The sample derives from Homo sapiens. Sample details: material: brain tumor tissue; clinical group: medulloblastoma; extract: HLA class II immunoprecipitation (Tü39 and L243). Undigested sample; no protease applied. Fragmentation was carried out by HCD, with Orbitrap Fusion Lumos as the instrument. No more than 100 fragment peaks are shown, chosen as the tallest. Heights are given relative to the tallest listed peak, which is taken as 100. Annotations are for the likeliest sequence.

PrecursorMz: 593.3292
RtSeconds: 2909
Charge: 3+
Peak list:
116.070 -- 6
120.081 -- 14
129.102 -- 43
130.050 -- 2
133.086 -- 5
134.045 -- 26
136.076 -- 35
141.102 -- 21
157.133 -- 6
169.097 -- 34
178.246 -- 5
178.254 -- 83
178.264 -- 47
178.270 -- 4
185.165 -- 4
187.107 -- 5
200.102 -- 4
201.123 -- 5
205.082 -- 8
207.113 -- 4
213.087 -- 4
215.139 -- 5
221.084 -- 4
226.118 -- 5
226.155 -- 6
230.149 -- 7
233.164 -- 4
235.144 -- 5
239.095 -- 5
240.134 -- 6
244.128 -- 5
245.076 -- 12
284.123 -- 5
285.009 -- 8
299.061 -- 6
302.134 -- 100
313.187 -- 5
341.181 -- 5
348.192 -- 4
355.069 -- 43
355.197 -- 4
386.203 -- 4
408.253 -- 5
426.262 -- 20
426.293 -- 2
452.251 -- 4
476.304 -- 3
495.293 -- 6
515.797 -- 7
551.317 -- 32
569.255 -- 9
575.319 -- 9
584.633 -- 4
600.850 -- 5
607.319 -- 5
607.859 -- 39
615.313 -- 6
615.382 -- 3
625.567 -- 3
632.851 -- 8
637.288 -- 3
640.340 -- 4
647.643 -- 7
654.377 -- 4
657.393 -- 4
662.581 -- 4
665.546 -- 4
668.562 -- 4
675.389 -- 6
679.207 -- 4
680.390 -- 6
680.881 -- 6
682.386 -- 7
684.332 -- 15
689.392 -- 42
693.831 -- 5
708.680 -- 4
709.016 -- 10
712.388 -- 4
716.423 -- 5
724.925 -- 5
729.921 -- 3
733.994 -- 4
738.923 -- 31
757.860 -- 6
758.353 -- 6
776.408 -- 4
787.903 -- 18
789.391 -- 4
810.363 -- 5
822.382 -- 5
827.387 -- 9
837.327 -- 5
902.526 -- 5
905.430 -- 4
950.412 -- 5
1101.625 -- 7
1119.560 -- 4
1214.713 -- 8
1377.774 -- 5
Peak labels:
* 134.05 = y1
* 205.08 = y2
* 302.13 = y3
* 230.15 = b2
* 615.38 = b6
* 716.42 = b7
* 902.53 = b9
* 515.80 = b10²⁺
* 1101.63 = b11
* 551.32 = b11²⁺
* 1214.71 = b12
* 607.86 = b12²⁺
* 1377.77 = b13
* 689.39 = b13²⁺
* 738.92 = b14²⁺
* 284.12 = y3-H2O
* 680.39 = b13-H2O²⁺
* 680.88 = b13-NH3²⁺
* 729.92 = b14-H2O²⁺
* 313.19 = int(QAI)
* 348.19 = int(AIY)
* 386.20 = int(SVQA)
* 136.08 = imm Y
First choice: TKKGSITSVQAIYVPAD
ID confidence: confident, 99%
Other candidates: none in contention
Modifications: none
Matched intensity: 37%
Bond coverage: 11 of 16
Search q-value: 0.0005
Protein match: ATP synthase F(1) complex subunit beta, mitochondrial (ATP5F1B, P06576)
Species: Homo sapiens
Neutral mass: 1776.966 Da
Residues the ladder does not order: T1-K2, K3-I6, S8-V9